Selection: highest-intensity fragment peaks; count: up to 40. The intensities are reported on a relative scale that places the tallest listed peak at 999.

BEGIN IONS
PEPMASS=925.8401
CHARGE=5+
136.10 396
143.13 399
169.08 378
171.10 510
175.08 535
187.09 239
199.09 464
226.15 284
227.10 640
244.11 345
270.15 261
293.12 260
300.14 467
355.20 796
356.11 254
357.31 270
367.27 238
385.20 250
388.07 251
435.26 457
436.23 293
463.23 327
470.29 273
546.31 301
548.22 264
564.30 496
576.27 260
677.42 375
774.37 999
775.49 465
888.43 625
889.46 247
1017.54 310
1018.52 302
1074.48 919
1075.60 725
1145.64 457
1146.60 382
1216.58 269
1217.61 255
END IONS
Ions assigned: none made
Peptide: unassigned
Observed mass: 4624.164 Da

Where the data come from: The biological material was derived from Mus musculus. Acquisition instrument: Orbitrap Fusion Lumos. Low-resolution MS/MS; allow 0.5 m/z on fragment masses.